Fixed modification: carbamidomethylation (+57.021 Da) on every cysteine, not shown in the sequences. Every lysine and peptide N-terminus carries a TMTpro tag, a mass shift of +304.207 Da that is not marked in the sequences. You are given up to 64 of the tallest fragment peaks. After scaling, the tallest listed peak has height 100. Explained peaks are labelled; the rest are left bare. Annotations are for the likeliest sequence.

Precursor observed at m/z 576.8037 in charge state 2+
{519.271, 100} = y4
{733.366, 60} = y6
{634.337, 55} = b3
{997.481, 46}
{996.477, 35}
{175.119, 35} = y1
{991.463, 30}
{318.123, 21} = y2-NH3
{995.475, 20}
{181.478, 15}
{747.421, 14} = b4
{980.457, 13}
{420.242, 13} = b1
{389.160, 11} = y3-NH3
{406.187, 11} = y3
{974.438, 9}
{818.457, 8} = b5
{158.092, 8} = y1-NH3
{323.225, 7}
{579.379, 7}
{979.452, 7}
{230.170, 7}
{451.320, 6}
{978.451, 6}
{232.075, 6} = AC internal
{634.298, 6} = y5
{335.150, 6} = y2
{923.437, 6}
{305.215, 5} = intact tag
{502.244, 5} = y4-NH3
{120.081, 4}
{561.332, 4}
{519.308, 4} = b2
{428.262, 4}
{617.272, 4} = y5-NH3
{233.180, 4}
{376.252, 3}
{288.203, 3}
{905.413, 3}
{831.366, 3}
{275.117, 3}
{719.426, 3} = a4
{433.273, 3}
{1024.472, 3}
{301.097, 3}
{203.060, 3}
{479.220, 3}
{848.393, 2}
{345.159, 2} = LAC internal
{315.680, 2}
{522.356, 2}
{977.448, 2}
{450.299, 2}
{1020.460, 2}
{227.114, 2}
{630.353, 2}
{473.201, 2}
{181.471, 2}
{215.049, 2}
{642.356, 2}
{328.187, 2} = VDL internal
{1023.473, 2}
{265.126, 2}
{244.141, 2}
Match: DVDLACR
Certainty: about even
Runners-up: DVDIACR, about even
Precursor neutral mass: 1151.593 Da

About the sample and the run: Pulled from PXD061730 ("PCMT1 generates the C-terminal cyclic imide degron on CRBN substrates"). The study covers Homo sapiens and Mus musculus. The protein sample was treated with trypsin for digestion. Acquisition: HCD on Orbitrap Eclipse.